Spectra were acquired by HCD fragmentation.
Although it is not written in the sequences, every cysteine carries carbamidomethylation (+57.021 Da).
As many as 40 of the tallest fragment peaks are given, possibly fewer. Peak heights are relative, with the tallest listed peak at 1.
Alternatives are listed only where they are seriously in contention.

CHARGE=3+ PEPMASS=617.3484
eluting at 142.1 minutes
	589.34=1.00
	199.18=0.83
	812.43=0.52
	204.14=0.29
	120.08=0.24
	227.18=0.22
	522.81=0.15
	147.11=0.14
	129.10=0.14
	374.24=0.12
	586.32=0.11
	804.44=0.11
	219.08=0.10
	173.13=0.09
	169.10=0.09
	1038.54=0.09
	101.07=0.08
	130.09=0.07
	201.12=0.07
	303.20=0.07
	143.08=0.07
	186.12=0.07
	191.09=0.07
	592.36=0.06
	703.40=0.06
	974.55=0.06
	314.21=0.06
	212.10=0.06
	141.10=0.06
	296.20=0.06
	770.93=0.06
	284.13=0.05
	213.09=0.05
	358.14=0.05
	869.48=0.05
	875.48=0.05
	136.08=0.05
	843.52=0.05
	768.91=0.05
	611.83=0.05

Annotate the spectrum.
mz,ion
147.11,y1
204.14,y2
303.20,y3
374.24,y4
586.32,y6
589.34,y12²⁺
703.40,y14²⁺
768.91,y15²⁺
812.43,y16²⁺
227.18,b2
314.21,b3
129.10,y1-H2O
130.09,y1-NH3
186.12,y2-H2O
296.20,b3-H2O
199.18,a2
143.08,internal AA
173.13,internal IS-CO
191.09,internal SM-CO
201.12,internal IS
213.09,internal DP
219.08,internal SM
284.13,internal PDA

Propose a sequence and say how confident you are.
LISMIDPPRAAVPDAVGK
Certainty: secure, 99%

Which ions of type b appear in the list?
b2 and b3.

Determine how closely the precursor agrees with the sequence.
The calculated m/z equals 617.3450; accordingly, the error equals +5.5 ppm.

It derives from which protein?
Sodium/potassium-transporting ATPase subunit alpha-1 (ATP1A1, P05023), residues 588 to 605.